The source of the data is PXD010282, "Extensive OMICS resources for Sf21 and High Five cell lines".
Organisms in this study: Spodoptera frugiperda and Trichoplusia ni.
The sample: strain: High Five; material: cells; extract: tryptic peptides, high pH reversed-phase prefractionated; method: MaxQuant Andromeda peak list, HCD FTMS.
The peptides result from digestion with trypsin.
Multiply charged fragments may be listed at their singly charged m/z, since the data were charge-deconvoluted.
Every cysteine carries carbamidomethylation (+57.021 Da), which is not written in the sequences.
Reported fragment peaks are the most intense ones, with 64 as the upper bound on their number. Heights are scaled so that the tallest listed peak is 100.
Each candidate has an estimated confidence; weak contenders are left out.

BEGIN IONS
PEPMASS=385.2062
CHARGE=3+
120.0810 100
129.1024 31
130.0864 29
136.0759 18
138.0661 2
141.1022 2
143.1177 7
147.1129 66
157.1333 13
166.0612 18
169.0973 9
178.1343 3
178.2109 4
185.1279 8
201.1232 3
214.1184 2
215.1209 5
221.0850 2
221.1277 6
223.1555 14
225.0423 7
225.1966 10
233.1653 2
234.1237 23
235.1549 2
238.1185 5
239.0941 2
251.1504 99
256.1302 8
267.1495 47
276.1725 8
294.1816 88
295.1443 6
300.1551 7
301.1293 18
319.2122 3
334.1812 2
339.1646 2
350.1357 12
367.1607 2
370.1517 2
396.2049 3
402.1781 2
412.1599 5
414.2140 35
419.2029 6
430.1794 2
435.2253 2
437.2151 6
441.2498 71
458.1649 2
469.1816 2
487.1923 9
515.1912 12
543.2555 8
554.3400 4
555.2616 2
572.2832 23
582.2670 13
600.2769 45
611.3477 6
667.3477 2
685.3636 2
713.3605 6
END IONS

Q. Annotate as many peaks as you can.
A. 120.0810 = F immonium; 129.1024 = y1-H2O; 130.0864 = y1-NH3; 136.0759 = Y immonium; 147.1129 = y1; 221.1277 = y3(2+); 223.1555 = a2; 251.1504 = b2; 267.1495 = int. FF-CO; 276.1725 = y2-H2O; 294.1816 = y2; 295.1443 = int. FF; 300.1551 = int. EGL; 301.1293 = int. HY; 350.1357 = int. YEG; 396.2049 = b3-H2O; 414.2140 = b3; 441.2498 = y3; 487.1923 = int. HYEG; 543.2555 = b4; 554.3400 = y4; 572.2832 = a5; 582.2670 = b5-H2O; 600.2769 = b5; 685.3636 = a6; 713.3605 = b6

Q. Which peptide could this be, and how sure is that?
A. LHYEGLFFK (prob. 99%)

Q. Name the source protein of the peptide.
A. Splicing factor 3A subunit 1 (LOC113493418, A0A7E5VFX0, Trichoplusia ni), residues 716 to 724.

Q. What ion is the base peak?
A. Ion F immonium is the peak at m/z 120.0810: the immonium ion of phenylalanine.

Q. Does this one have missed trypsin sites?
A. Missed sites: 0.